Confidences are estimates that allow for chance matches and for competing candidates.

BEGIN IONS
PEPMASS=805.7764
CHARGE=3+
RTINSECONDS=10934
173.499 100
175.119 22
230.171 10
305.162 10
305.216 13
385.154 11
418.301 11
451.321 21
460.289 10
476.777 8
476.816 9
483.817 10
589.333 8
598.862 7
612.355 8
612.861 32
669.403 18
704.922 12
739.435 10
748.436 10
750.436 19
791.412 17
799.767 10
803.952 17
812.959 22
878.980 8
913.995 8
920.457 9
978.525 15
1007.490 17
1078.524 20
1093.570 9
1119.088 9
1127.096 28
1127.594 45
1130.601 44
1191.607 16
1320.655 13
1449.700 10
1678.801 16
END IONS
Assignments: y1 +R (175.119), y4 +LTA (460.289), y5 +E (589.333), y7 +MA (791.412), y8 +E (920.457), y9 +S (1007.490), y10 +A (1078.524), y11 +L (1191.607), y12 +Q[Deamidated] (1320.655), y13 +E (1449.700), y15 +TQ (1678.801), b3^2+ +[TMTpro]-K[TMTpro]TQ (483.817), b5^2+ +EQ[Deamidated] (612.861), b6^2+ +L (669.403), b7^2+ +A (704.922), b8^2+ +S (748.436), b9^2+ +E (812.959), b11^2+ +MA (913.995), b12^2+ +E (978.525), b8-H2O^2+ (739.435), b9-H2O^2+ (803.952), parent-H2O^3+ (799.767), whole tag (305.216)
Peptide candidates:
1) [TMTpro]-K[TMTpro]TQEQ[Deamidated]LASEMAELTAR	very strong
Elemental formula: C90[13C]14H177N23[15N]4O35S
Mass error: +4.2 ppm
Matched intensity: 49%
Bond coverage: 11 of 15
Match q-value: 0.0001
Protein match: Moesin (Msn, P26041)
Taxon: Mus musculus
Order not fixed by the main ion series: T2-Q3, M10-A11, L13-A15

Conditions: Biological source: Mus musculus. The study tests whether the microbial metabolite imidazole propionate (ImP) drives atherosclerosis through the imidazoline-1 receptor in myeloid cells. Mouse bone marrow-derived macrophages and embryonic fibroblasts were treated in vitro with or without ImP (10 µM), with or without the receptor antagonist AGN192403, for 3 h, then analysed by proteomics and phosphoproteomics. The peptides come from proteins digested with trypsin. Acquisition details: instrument Orbitrap Fusion, fragmentation HCD.